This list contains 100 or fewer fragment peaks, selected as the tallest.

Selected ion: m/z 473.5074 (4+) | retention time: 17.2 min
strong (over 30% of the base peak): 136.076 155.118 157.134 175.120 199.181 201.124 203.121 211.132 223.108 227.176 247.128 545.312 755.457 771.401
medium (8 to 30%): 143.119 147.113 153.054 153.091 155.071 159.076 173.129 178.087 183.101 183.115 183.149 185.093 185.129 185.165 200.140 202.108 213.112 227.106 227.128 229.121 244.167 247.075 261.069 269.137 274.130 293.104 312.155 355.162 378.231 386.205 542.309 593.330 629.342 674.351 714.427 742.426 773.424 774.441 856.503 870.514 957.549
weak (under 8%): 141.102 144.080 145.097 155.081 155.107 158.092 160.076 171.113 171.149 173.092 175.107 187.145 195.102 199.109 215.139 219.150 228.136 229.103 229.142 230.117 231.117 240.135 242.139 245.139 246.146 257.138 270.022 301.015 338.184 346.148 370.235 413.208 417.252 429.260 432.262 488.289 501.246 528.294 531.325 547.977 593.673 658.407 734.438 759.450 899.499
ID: SYSGRIQSLKPEQIER
ID confidence: probable, 90%
Modifications: none
Elemental formula: C81H135N25O27
Backbone bonds with an ion: 6 of 15
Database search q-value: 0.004
Neutral mass: 1890.000 Da
Peak identities: 136.08 = imm(Y); 158.09 = y1-NH3+; 175.12 = y1+; 223.11 = a2+; 355.16 = int. PEQ; 386.21 = y6++; 417.25 = y3+; 545.31 = y4+; 674.35 = y5+; 771.40 = y6+; 899.50 = y7+

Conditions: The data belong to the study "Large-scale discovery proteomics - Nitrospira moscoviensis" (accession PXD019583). Sample species: Nitrospira moscoviensis. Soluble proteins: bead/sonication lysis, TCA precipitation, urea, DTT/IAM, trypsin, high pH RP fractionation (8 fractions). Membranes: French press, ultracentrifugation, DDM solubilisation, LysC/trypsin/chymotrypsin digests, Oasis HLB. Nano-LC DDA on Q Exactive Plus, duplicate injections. Recorded for this sample: strain: M-1; genome: NZ_CP011801.1; material: cells; medium: NOB mineral salts medium with nitrite; setting: membrane bioreactor, steady state; extract: membrane protein fraction (DDM solubilised). Protease used: trypsin.